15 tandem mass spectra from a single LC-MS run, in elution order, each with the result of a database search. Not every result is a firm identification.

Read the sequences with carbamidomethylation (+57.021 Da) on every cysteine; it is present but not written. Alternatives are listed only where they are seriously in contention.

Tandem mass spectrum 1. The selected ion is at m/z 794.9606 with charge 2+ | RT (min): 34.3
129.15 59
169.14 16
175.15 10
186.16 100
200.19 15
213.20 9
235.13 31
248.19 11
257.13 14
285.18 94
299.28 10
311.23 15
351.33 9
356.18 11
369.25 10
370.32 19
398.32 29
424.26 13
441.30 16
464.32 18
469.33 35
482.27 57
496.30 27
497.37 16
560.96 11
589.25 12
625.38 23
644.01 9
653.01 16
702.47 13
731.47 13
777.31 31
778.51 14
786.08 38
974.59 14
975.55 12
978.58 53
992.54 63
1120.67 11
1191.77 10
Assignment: GQVLAKPGSIK[Formyl]PHTK
ID confidence: leaning, 70%
Also possible: GQVLAKPGS[Formyl]IKPHTK [doubtful, 20%]
Observed mass: 1587.907 Da
Peak assignments, taking the likeliest candidate:
129.15,y1-H2O
169.14,b2-NH3
186.16,b2
248.19,y2
257.13,a3
285.18,b3
370.32,a4
398.32,b4
441.30,a5
464.32,y4-H2O
469.33,b5
482.27,y4
560.96,y10++
644.01,y12-H2O++
653.01,y12++
702.47,y13++
786.08,p-H2O++
974.59,y9-H2O
992.54,y9
1120.67,y10
1191.77,y11

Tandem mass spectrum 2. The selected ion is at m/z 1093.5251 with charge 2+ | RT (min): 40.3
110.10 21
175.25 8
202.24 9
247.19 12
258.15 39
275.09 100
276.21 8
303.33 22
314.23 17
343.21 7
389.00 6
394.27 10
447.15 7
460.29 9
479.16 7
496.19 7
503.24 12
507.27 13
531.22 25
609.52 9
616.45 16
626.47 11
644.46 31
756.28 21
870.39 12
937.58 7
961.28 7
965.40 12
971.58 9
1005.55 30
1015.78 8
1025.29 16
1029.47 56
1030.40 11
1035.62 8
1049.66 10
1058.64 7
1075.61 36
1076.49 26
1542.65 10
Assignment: HHGGAALPSSSVNTPW[Dioxidation]HDRK
ID confidence: doubtful, 35%
Also possible: anything else [leaning, 65%]
Observed mass: 2185.036 Da
Peak assignments:
247.19,a2
275.09,b2
303.33,y2
314.23,b3-H2O
389.00,b4
460.29,b5
503.24,a6
531.22,b6
616.45,a7
626.47,b7-H2O
644.46,b7
756.28,y5-NH3
870.39,y6
971.58,y7
1025.29,y19++
1542.65,y13

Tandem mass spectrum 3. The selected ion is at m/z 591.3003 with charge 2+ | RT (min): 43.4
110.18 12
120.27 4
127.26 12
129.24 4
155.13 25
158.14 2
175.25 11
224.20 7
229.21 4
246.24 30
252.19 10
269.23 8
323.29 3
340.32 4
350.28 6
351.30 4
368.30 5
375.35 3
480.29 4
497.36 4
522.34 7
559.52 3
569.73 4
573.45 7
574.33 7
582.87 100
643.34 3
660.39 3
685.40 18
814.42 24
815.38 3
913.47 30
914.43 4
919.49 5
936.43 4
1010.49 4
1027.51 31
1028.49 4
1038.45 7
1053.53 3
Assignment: [Delta:H(2)C(2)]-KNVEYFEAR
ID confidence: fairly confident, 90%
Modifications: an acetaldehyde adduct on the N-terminus
Theoretical neutral mass: 1180.5877 Da
Error: -1.4 ppm
Matched intensity: 63%
Observed mass: 1180.586 Da
Peak assignments:
120.27,immonium F
127.26,a1
155.13,b1
158.14,y1-NH3
175.25,y1
229.21,y2-NH3
246.24,y2
252.19,b2-NH3
269.23,b2
340.32,a3
350.28,b3-H2O
368.30,b3
375.35,y3
480.29,b4-NH3
497.36,b4
522.34,y4
643.34,b5-NH3
660.39,b5
685.40,y5
814.42,y6
815.38,y6 isotope
913.47,y7
914.43,y7 isotope
919.49,b7-NH3
936.43,b7
1010.49,y8-NH3
1027.51,y8
1028.49,y8 isotope

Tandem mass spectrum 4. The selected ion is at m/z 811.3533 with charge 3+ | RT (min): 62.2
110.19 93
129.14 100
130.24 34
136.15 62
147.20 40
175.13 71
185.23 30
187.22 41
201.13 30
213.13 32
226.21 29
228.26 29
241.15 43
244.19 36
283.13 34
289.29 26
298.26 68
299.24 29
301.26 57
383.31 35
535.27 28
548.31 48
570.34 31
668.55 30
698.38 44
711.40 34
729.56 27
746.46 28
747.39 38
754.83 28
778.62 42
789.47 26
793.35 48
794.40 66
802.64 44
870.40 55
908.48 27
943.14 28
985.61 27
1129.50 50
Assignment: [Delta:H(2)C(2)]-VDGLHYFSDDKGSDGDQTYMR
ID confidence: fairly confident, 90%
Modifications: an acetaldehyde adduct on the N-terminus
Theoretical neutral mass: 2431.0387 Da
Error: -0.2 ppm
Matched intensity: 41%
Observed mass: 2431.038 Da
Peak assignments:
110.19,immonium H
136.15,immonium Y
175.13,y1
213.13,a2
241.15,b2
298.26,b3
548.31,b5
570.34,y4
698.38,y5
711.40,b6
870.40,y7
943.14,y16++
985.61,y8
1129.50,y10 or b20++

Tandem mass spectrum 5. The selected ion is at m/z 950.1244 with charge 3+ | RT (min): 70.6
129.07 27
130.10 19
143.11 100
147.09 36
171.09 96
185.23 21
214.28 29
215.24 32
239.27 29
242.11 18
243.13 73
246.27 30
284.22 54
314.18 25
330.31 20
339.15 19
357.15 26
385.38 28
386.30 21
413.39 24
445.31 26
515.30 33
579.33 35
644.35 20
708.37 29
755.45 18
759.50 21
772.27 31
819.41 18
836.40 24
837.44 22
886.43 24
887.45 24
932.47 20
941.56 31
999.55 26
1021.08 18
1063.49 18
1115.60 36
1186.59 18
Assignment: AVIESENSAERDQLLENLQEGM[Oxidation]EVK at M+1
ID confidence: tentative, 40%
Also possible: AVIESEN[Deamidated]SAERDQLLENLQEGM[Oxidation]EVK [doubtful, 25%]; AVIESENSAERDQ[Deamidated]LLENLQEGM[Oxidation]EVK [doubtful, 15%]; anything else [doubtful, 20%]
Observed mass: 2847.351 Da (M+1 peak)
Peak assignments, taking the likeliest candidate:
129.07,y1-H2O
143.11,a2
147.09,y1
171.09,b2
246.27,y2
284.22,b3
357.15,y3-H2O
413.39,b4
579.33,y5
708.37,y6
772.27,b14++
819.41,y7-NH3 or b15-H2O++
836.40,y7
932.47,y8-NH3
1063.49,y9
1186.59,b11

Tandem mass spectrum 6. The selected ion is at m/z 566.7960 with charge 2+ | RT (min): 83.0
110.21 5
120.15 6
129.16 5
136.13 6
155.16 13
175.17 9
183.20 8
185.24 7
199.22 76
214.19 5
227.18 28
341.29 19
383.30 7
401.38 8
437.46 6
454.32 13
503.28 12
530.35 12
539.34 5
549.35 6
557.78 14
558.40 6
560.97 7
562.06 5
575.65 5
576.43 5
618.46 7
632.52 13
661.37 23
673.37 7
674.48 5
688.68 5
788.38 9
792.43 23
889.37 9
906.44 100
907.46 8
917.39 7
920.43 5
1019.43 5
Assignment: [Delta:H(2)C(2)]-TVNMMELIR
ID confidence: leaning, 80%
Also possible: anything else [doubtful, 20%]
Observed mass: 1131.577 Da
Peak assignments:
175.17,y1
199.22,a2
227.18,b2
341.29,b3
383.30,y3-H2O
401.38,y3
503.28,y8++
530.35,y4
557.78,p-H2O++
661.37,y5
792.43,y6
889.37,y7-NH3
906.44,y7
907.46,y7 isotope

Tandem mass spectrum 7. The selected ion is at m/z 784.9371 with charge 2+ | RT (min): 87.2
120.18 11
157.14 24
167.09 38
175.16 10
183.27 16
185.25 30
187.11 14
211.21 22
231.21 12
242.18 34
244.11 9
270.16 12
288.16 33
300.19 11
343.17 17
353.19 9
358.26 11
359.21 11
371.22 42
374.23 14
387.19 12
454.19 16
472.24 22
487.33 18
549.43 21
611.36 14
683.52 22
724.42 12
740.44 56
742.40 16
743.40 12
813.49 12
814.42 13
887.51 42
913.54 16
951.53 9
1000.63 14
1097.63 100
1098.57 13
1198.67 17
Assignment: [Acetyl]-AAGETPLFGPVLNIK
ID confidence: fairly confident, 85%
Also possible: anything else [doubtful, 15%]
Modifications: acetylation on the N-terminus
Molecular formula: C73H117N17O21
Theoretical neutral mass: 1567.8610 Da
Error: -0.9 ppm
Matched intensity: 67%
Observed mass: 1567.860 Da
Peak assignments:
120.18,immonium F
157.14,a2
167.09,b2-H2O
185.25,b2
242.18,b3 or y2-H2O
343.17,a4
353.19,b4-H2O
371.22,b4
374.23,y3
454.19,b5-H2O
472.24,b5
487.33,y4
549.43,y10++
683.52,y6
740.44,y7
887.51,y8
1000.63,y9
1097.63,y10
1098.57,y10 isotope
1198.67,y11

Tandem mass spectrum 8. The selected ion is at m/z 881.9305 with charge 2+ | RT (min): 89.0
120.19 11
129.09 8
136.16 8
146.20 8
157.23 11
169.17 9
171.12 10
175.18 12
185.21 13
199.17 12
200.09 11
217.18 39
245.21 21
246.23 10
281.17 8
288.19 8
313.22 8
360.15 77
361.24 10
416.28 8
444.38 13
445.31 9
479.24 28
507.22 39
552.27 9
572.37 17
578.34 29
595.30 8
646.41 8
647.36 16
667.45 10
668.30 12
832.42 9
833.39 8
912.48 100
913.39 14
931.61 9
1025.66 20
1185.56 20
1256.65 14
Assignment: [Delta:H(2)C(2)]-AFDFACLPNEGVGLAR
ID confidence: fairly confident, 90%
Modifications: an acetaldehyde adduct on the N-terminus
Theoretical neutral mass: 1761.8508 Da
Error: -2.5 ppm
Matched intensity: 66%
Observed mass: 1761.846 Da
Peak assignments:
120.19,immonium F
175.18,y1
217.18,a2
245.21,b2
360.15,b3
361.24,b3 isotope
416.28,y4
479.24,a4
507.22,b4
572.37,y6
578.34,b5
912.48,y9
913.39,y9 isotope
1025.66,y10
1185.56,y11
1256.65,y12

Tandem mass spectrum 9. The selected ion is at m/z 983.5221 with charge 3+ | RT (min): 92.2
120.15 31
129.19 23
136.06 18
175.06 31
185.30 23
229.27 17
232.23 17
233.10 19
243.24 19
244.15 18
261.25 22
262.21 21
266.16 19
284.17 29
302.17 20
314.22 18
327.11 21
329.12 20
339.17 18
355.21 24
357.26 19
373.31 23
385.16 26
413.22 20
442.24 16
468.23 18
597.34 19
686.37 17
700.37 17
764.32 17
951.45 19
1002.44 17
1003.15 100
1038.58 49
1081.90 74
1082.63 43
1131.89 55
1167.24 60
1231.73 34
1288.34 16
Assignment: ETAALEAVSAPSTVVATGGGIILTEYN[Deamidated]RR at M+1
ID confidence: fairly confident, 90%
Modifications: deamidation on N27
Molecular formula: C127H211N35O45
Theoretical neutral mass: 2946.5298 Da
Matched intensity: 56%
Observed mass: 2947.544 Da (M+1 peak)
Peak assignments:
136.06,immonium Y
175.06,y1
284.17,b3-H2O
302.17,b3
314.22,y2-NH3
355.21,b4-H2O
373.31,b4
468.23,b5-H2O
597.34,b6-H2O
686.37,b7
1003.15,y19++
1038.58,y20++
1081.90,y21++
1131.89,y22++
1167.24,y23++
1231.73,y24++
1288.34,y25++

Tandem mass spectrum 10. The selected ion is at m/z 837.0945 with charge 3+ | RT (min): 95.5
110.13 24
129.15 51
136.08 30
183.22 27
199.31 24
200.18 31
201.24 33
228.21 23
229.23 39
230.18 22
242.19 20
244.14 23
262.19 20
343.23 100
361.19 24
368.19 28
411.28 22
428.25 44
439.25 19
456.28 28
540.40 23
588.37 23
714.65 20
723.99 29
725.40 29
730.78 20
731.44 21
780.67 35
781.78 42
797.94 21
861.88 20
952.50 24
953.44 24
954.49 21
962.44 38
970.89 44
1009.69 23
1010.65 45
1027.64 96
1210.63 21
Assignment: LDNIIW[Dioxidation]FDHLSGEVIHQVVDK
ID confidence: fairly confident, 90%
Modifications: dioxidation on W6
Molecular formula: C114H173N29O35
Theoretical neutral mass: 2508.2649 Da
Error: -1.3 ppm
Matched intensity: 55%
Observed mass: 2508.262 Da
Peak assignments:
110.13,immonium H
129.15,y1-H2O
201.24,a2
229.23,b2
244.14,y2-H2O
262.19,y2
343.23,b3
361.19,y3
428.25,a4
439.25,b4-NH3
456.28,b4
588.37,y5
725.40,y6
730.78,y13++
861.88,y15++
952.50,b16-H2O++
970.89,y16++
1027.64,y17++
1210.63,y11

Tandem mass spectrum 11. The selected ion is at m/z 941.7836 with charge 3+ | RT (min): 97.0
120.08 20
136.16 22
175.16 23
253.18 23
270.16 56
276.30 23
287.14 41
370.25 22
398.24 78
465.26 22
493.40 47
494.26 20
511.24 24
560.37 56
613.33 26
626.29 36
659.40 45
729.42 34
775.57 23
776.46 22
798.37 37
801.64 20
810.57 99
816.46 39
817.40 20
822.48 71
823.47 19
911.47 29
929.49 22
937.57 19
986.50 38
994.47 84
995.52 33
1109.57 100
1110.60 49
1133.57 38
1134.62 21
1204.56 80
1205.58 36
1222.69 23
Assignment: [Delta:H(2)C(2)]-FDGFVHSIGFAPGDQLDGDYVNAVTR
ID confidence: leaning, 70%
Also possible: anything else [doubtful, 30%]
Observed mass: 2822.329 Da
Peak assignments:
120.08,immonium F
136.16,immonium Y
175.16,y1
276.30,y2
465.26,b8++ or a4
560.37,y5
659.40,y6
729.42,b6
798.37,b7-H2O
801.64,b15++ or y15-H2O++
810.57,y15++
816.46,b7
817.40,b7 isotope
822.48,y7
823.47,y7 isotope
911.47,b8-H2O
929.49,b8
937.57,y8
986.50,b9
994.47,y9
995.52,y9 isotope
1109.57,y10
1110.60,y10 isotope
1133.57,b10
1134.62,b10 isotope
1204.56,b11
1205.58,b11 isotope
1222.69,y11

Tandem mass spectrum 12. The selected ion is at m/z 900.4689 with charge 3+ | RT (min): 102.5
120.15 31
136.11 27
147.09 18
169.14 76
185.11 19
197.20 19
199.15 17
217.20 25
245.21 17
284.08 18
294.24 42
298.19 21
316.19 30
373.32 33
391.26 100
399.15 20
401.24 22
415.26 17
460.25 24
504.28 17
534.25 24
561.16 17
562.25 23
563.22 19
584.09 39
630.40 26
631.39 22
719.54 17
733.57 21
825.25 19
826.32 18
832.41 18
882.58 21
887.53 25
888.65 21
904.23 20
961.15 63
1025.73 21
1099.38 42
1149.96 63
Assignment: FGPVTFEGSQIRDEYLQNLLPFK at M+1
ID confidence: fairly confident, 90%
Modifications: none
Molecular formula: C126H188N30O36
Theoretical neutral mass: 2697.3803 Da
Matched intensity: 47%
Observed mass: 2698.385 Da (M+1 peak)
Peak assignments:
120.15,immonium F
136.11,immonium Y
147.09,y1
284.08,b3-H2O
294.24,y2
373.32,y3-H2O
391.26,y3
401.24,b4
504.28,y4
825.25,y13++
832.41,y21+++
961.15,y16++
1025.73,y17++
1099.38,y18++
1149.96,y19++

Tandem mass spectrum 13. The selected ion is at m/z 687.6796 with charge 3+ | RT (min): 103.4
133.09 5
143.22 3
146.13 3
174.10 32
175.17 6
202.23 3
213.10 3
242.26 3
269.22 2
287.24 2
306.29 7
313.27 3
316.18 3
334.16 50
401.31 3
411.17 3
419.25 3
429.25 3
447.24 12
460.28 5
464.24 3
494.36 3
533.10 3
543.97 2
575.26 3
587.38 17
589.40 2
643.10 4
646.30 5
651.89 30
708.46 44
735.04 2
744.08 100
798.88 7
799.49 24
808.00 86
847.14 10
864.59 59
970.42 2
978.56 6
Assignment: DW[Dioxidation]LQAIESVIREEGVER
ID confidence: fairly confident, 90%
Modifications: dioxidation on W2
Molecular formula: C88H141N25O32
Theoretical neutral mass: 2060.0174 Da
Error: -0.2 ppm
Matched intensity: 76%
Observed mass: 2060.017 Da
Peak assignments:
202.23,y3++
287.24,y2-NH3
316.18,b2-H2O
334.16,b2
419.25,a3
447.24,b3
460.28,y4
494.36,y8++
543.97,y9++
575.26,b4
587.38,y10++
589.40,y5
646.30,b5
651.89,y11++
708.46,y12++
735.04,y13-H2O++
744.08,y13++
808.00,y14++
864.59,y15++

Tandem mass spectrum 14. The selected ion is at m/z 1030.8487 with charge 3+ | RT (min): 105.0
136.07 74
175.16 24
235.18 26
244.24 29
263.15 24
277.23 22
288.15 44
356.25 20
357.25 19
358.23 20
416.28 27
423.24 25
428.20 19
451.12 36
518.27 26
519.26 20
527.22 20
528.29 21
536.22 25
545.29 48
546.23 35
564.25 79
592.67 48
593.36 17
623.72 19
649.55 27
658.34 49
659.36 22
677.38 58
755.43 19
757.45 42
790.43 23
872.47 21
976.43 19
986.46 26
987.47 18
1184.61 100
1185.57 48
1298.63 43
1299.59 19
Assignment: N[Deamidated]GDYLILDAVNNQVYVNPTNDVIEQLR
ID confidence: confident, 98%
Modifications: deamidation on N1
Molecular formula: C135H212N36O47
Theoretical neutral mass: 3089.5306 Da
Error: -2.0 ppm
Matched intensity: 68%
Observed mass: 3089.524 Da
Peak assignments:
136.07,immonium Y
175.16,y1
288.15,y2
416.28,y3
451.12,b4
527.22,y4-H2O
528.29,y4-NH3
536.22,a5
545.29,y4
564.25,b5
658.34,y5
659.36,y5 isotope
677.38,b6
757.45,y6
790.43,b7
872.47,y7
976.43,b9
986.46,y8
987.47,y8 isotope
1184.61,y10
1185.57,y10 isotope
1298.63,y11
1299.59,y11 isotope

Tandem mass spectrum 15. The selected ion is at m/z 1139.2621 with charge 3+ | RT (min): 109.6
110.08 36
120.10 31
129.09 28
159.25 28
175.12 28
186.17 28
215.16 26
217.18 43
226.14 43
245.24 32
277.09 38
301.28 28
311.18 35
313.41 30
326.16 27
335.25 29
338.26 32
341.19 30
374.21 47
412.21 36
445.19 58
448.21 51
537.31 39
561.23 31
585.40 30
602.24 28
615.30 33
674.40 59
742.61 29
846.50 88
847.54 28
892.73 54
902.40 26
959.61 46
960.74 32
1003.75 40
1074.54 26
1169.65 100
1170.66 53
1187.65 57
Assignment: GKDKPTNVLSFPFEAPAGIEM[Oxidation]PLLGDLIICR at M+1
ID confidence: fairly confident, 85%
Also possible: GKDKPTN[Deamidated]VLSFPFEAPAGIEM[Oxidation]PLLGDLIICR [doubtful, 5%]
Modifications: oxidation on M21
Molecular formula: C154H248N38O45S2
Theoretical neutral mass: 3413.7727 Da
Matched intensity: 53%
Observed mass: 3414.764 Da (M+1 peak)
Peak assignments, taking the likeliest candidate:
120.10,immonium F
175.12,y1
186.17,b2
215.16,b4++
301.28,b3
335.25,y2
412.21,b4-NH3
448.21,y3
561.23,y4
585.40,y10++ or b11-H2O++
674.40,y5
846.50,y7
847.54,y7 isotope
892.73,y16++
959.61,y8
960.74,y8 isotope
1169.65,y10
1170.66,y10 isotope
1187.65,b11

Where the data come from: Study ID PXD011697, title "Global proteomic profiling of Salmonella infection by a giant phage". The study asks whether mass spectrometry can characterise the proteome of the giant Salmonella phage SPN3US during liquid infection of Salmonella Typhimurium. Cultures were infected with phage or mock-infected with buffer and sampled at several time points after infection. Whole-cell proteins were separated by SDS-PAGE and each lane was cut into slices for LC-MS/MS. Experimental condition: organism: Salmonella enterica serovar Typhimurium; material: cells; medium: M9CA medium with glucose. Digestion was done with trypsin. Instrument for these spectra: Orbitrap Fusion Lumos. Low-resolution MS/MS; allow 0.5 m/z on fragment masses.